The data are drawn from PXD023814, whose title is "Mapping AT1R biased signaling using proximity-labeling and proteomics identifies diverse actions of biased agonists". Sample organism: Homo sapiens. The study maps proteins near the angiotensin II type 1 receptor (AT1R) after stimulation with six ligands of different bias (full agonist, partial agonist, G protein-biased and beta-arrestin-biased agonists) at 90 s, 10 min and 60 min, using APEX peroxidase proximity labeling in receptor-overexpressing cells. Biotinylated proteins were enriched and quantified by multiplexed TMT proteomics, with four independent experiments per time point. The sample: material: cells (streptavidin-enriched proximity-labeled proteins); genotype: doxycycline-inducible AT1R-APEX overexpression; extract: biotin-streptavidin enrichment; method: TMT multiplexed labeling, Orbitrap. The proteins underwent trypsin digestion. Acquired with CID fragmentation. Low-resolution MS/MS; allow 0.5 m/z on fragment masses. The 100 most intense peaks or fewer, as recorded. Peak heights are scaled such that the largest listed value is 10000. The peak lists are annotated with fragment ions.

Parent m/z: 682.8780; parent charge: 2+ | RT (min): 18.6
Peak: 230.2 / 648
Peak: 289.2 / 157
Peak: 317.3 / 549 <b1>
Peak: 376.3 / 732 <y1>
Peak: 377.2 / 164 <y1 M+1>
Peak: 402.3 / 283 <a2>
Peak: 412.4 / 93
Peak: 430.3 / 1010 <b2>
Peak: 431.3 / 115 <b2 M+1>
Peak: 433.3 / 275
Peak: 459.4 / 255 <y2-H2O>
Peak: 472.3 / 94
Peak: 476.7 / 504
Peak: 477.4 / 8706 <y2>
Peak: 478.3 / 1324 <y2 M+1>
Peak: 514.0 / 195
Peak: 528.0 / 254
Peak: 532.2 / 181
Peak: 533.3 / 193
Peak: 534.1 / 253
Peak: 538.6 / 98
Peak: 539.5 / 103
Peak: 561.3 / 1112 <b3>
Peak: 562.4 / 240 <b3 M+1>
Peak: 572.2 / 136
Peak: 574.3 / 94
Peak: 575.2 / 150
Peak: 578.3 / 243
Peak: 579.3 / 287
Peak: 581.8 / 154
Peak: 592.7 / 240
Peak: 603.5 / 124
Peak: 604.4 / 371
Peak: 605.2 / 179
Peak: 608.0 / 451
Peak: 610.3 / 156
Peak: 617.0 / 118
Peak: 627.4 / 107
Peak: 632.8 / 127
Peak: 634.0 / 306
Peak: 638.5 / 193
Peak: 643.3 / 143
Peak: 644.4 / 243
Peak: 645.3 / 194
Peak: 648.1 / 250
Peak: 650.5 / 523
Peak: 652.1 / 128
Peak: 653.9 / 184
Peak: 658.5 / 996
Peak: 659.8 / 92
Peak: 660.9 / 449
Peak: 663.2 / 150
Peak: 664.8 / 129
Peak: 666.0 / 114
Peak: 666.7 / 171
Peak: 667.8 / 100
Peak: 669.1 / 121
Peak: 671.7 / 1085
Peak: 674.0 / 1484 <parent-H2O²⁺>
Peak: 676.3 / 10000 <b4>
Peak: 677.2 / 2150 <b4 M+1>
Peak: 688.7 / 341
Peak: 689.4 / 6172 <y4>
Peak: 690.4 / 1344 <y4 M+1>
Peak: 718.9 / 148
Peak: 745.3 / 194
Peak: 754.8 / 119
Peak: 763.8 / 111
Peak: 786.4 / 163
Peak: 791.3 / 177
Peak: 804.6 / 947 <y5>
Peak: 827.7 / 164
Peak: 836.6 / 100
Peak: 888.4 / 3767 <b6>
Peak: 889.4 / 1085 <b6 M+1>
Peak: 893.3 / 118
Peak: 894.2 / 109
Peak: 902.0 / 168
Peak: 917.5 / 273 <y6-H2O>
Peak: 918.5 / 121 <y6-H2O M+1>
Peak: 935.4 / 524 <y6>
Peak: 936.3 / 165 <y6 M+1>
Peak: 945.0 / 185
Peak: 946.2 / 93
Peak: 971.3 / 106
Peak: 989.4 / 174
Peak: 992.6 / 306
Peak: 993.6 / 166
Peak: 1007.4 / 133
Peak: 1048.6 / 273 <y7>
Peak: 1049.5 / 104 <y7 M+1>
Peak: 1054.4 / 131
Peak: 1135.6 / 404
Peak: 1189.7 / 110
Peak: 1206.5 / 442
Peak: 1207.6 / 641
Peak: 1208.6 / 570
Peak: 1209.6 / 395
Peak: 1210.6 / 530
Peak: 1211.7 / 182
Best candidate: (tmt)-SLMDPDTK(tmt)
Confidence in the match: 99%
Calculated monoisotopic mass: 1363.7423 Da
Matched intensity: 70%
Bonds covered: 6 of 7
Precursor neutral mass: 1363.741 Da
Order not fixed by the main ion series: P5-D6